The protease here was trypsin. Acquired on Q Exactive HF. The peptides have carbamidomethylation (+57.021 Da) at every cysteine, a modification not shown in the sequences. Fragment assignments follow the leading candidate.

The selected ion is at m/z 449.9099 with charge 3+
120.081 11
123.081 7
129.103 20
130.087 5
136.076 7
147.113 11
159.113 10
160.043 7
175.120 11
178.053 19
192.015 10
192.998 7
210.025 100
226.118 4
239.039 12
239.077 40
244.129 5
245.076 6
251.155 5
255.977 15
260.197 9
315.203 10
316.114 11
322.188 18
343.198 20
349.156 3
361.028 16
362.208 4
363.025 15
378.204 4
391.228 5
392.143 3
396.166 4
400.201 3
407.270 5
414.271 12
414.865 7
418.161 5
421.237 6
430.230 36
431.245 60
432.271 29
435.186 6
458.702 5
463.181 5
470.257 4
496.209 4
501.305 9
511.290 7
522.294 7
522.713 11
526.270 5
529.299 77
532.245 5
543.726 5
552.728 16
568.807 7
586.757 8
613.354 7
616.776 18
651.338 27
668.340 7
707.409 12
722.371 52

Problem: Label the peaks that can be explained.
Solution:
m/z 147.113: y1 +K
m/z 260.197: y2 +I
m/z 407.270: y3 +F
m/z 522.294: y4 +D
m/z 651.338: y5 +E
m/z 722.371: y6 +A
m/z 315.203: b3 +SVK
m/z 430.230: b4 +D
m/z 529.299: b5 +V
m/z 129.103: y1-18
m/z 130.087: y1-17
m/z 511.290: b5-18
m/z 159.113: a2
m/z 501.305: a5
m/z 316.114: internal AED
m/z 343.198: internal VKD
m/z 392.143: internal EDF
m/z 463.181: internal AEDF
m/z 120.081: imm(F)

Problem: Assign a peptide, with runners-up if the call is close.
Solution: {"SVKDVPAEDFIK": 0.99}

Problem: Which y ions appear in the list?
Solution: y1, y2, y3, y4, y5 and y6.

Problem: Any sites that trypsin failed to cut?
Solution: 1, located after K3.

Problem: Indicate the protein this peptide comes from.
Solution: Small ribosomal subunit protein eS19 (CHLRE_02g106600v5, A8I403), residues 8 to 19.